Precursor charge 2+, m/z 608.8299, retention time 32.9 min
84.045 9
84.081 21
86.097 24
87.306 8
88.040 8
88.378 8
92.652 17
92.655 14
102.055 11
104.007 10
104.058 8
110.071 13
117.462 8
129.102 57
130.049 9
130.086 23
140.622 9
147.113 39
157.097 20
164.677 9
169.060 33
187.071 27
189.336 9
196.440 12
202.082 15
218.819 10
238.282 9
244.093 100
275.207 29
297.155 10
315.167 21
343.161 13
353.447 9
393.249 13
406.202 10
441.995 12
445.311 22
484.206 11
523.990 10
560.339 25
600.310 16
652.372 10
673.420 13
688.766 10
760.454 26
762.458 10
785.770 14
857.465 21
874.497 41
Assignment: (+42.01)-SGGVNSIDAVKK
Certainty: confident
Matched intensity: 69%
Bond coverage: 10 of 11
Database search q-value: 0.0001
Protein: Tropomyosin alpha-3 chain-like (LOC115581997, A0A671UX99)
Position in protein: 2-13
Organism: Sparus aurata
Neutral mass: 1215.645 Da
Stretches of unproven order: A9-V10
Peak assignments:
  84.081 immonium K-NH3
  86.097 immonium L/I
  88.040 immonium D
  102.055 a1+
  129.102 y1-H2O+
  130.049 b1+
  130.086 y1-NH3+
  147.113 y1+
  157.097 internal GV
  169.060 b2-H2O+
  187.071 b2+
  202.082 internal NS
  244.093 b3+
  275.207 y2+
  315.167 a4+
  343.161 b4+
  445.311 y4+
  560.339 y5+
  600.310 prec-NH3++
  673.420 y6+
  760.454 y7+
  857.465 y8-NH3+
  874.497 y8+

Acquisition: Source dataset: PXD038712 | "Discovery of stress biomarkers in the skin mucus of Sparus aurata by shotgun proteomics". The analysed material came from Sparus aurata. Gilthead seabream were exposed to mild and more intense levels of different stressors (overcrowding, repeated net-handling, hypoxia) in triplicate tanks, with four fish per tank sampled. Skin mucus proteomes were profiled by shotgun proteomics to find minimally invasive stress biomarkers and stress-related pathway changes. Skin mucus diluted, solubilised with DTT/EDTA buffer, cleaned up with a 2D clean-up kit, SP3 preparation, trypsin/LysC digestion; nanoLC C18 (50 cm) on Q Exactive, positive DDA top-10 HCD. Sample details: material: skin mucus; treatment: hypoxia. Proteins were digested with trypsin. Note that the instrument was Q Exactive.